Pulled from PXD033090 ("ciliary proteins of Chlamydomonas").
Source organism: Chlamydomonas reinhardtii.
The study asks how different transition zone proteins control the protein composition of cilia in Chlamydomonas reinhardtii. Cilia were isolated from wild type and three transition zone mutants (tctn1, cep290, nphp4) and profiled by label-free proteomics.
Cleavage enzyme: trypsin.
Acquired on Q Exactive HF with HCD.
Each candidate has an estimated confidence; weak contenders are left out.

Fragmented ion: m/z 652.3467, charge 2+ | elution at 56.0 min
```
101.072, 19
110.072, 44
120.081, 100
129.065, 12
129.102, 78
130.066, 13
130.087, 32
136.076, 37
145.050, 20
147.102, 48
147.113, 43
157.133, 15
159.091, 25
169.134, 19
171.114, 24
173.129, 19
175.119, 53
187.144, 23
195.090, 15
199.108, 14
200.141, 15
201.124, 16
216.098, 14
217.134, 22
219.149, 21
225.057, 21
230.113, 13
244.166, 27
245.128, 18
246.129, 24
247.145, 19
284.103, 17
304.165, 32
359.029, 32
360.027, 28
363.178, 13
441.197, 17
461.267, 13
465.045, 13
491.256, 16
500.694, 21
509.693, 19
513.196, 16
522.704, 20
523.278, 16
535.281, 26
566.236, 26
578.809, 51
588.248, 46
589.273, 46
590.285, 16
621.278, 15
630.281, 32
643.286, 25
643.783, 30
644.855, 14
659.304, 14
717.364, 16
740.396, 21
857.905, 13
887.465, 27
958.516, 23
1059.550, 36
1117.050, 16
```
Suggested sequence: FPTAGLKPEGMR (0.99)
Formula: C58H94N16O16S; Theoretical neutral mass: 1302.6754 Da; Precursor mass error: +2.6 ppm; Share of listed intensity explained: 27%; Bond coverage: 8 of 11; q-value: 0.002; Measured neutral mass: 1302.679 Da
Annotation: 120.081 is imm. F | 175.119 is y1 | 217.134 is a2 | 230.113 is int TAG | 245.128 is b2 | 363.178 is y3 | 491.256 is b10-NH3 2+ | 578.809 is y11 2+ | 589.273 is y5 | 717.364 is y6 | 887.465 is y8 | 958.516 is y9 | 1059.550 is y10